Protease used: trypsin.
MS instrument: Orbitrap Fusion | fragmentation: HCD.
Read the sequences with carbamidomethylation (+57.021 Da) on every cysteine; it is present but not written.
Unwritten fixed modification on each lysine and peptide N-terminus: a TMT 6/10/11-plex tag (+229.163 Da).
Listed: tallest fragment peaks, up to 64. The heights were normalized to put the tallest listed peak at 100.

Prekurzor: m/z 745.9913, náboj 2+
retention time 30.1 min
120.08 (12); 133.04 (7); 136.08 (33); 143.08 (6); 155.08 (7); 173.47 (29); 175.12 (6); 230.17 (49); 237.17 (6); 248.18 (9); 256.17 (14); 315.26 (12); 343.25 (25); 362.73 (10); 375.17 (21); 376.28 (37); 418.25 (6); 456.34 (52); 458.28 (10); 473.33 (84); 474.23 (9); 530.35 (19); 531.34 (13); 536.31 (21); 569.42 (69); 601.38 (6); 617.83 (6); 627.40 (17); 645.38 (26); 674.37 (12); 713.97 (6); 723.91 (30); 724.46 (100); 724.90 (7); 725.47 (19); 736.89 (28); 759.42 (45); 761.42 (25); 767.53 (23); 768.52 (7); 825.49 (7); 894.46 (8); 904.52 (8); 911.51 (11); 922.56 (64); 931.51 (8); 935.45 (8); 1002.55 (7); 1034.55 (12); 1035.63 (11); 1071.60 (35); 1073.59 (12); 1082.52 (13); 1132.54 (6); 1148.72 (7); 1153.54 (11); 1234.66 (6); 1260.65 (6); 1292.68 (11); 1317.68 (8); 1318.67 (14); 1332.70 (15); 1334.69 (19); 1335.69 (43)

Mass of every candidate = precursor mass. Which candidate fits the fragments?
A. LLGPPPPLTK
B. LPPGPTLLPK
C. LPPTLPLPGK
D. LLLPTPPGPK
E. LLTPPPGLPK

LLLPTPPGPK, labeled D. Per candidate, the matched b and y ions number 5 for A, 4 for B, 4 for C, 12 for D and 6 for E.

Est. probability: 99%
Annotation:
155.08 → internal-PG
230.17 → whole tag
315.26 → a1
343.25 → b1
362.73 → y5++
376.28 → y1
456.34 → b2
473.33 → y2
530.35 → y3
569.42 → b3
627.40 → y4
724.46 → y5
767.53 → b5
922.56 → y7
1148.72 → y9